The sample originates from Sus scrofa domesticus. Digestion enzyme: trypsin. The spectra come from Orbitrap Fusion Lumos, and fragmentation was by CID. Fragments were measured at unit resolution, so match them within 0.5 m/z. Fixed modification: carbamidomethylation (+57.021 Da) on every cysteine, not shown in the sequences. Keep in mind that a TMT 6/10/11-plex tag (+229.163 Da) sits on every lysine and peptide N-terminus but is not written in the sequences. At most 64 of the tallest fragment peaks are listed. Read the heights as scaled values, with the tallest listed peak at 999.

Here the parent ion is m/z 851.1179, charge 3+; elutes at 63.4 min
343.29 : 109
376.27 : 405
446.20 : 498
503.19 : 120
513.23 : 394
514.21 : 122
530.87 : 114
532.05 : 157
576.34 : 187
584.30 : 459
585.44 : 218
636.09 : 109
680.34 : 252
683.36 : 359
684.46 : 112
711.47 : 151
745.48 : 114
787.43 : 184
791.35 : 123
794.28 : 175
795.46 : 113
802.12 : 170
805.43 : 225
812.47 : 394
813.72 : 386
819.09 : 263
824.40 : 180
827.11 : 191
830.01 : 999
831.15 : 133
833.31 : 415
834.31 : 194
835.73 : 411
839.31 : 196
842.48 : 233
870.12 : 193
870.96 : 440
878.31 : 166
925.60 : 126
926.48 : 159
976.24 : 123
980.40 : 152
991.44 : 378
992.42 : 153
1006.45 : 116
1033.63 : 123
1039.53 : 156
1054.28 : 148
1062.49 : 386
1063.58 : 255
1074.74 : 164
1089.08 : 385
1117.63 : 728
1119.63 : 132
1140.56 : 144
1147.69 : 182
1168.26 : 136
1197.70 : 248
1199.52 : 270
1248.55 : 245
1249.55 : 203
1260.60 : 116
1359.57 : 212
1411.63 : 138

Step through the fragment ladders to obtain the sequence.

For the precursor at m/z 851.1179 in charge state 3+, the neutral mass is 2550.332 Da.

y ions: C-terminus first, starting mass water plus a proton (19.018):
y1 376.27: +357.25 = K(+229.16)
y2 513.23: +136.96 = H
y3 584.30: +71.07 = A
y4 683.36: +99.06 = V
y5 812.47: +129.11 = E
y6 925.60: +113.13 = L/I
y7 1039.53: +113.93 = N
y8 1140.56: +101.03 = T
From the final y ion to the full peptide (MH+): 1410.78 = an open gap

The b ions, taken from the N-terminus, build up from a proton (1.007):
b2 446.20: +445.19 = a gap that may be D + T, or E + S, after taking off the terminal +229.16 (this step gives no order)
b4 680.34: +234.14 = a gap that may be A + Y, or F + S, or H + P, or M(+15.99) + S (this step gives no order)
b6 878.31: +197.97 = a gap that may be P + T, or V + V (this step gives no order)
b7 991.44: +113.13 = L/I
b8 1062.49: +71.05 = A
b9 1119.63: +57.14 = G
b10 1248.55: +128.92 = E
b11 1411.63: +163.08 = Y

What the steps support is [445.19][234.14][197.97]LAGEYTNLEVAHK; they leave the rest open. L is written for L/I.

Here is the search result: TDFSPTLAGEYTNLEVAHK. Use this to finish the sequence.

[+229.1629]-TD weighs 445.238, for the gap of 445.19.
FS weighs 234.100, for the gap of 234.14.
PT weighs 198.100, for the gap of 197.97.
Peptide mass: 2550.337 Da (calculated).

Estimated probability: 99%
Matched peaks: 376.27 [y1], 513.23 [y2], 584.30 [y3], 683.36 [y4], 812.47 [y5], 925.60 [y6], 1039.53 [y7], 1140.56 [y8], 745.48 [y11^2], 446.20 [b2], 680.34 [b4], 878.31 [b6], 991.44 [b7], 1062.49 [b8], 1119.63 [b9], 1248.55 [b10], 1411.63 [b11], 813.72 [b13^2], 514.21 [y2 isotope], 585.44 [y3 isotope], 684.46 [y4 isotope], 992.42 [b7 isotope], 1063.58 [b8 isotope], 1249.55 [b10 isotope]